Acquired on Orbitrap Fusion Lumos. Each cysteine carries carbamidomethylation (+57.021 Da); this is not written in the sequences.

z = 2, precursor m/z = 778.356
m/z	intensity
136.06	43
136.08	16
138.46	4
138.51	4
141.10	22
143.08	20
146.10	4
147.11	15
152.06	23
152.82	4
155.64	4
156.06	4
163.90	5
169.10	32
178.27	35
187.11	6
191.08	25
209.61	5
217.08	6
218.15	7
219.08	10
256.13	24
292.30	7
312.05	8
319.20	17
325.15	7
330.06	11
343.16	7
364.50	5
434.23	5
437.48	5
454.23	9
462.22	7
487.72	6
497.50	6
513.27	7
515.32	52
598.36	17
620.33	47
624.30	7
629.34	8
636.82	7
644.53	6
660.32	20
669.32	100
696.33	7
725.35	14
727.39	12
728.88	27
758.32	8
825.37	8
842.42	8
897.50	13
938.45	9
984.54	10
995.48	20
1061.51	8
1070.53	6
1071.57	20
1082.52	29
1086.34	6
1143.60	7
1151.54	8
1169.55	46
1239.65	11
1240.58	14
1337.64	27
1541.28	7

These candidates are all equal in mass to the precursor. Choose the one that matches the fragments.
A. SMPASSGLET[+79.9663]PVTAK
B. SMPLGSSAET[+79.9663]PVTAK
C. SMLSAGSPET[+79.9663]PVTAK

Answer: A

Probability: 99%
Annotation:
* 669.32 = y13++
* 515.32 = y5
* 620.33 = y13-H3PO4++
* 1169.55 = y11
* 169.10 = internal PA
* 1082.52 = y10
* 1337.64 = y13
* 191.08 = a2
* 256.13 = internal PAS
* 141.10 = internal PA-CO
* 995.48 = y9
* 660.32 = y13-H2O++
* 1071.57 = y11-H3PO4
* 598.36 = y6-H3PO4
* 319.20 = y3
* 147.11 = y1
* 1240.58 = y12
* 897.50 = y9-H3PO4
* 727.39 = y7-H3PO4
* 1239.65 = y13-H3PO4
* 219.08 = b2
* 984.54 = y10-H3PO4
* 938.45 = y8
* 1151.54 = y11-H2O
* 825.37 = y7
* 218.15 = y2
* 513.27 = internal PASSGL
* 696.33 = y6
* 343.16 = internal PASS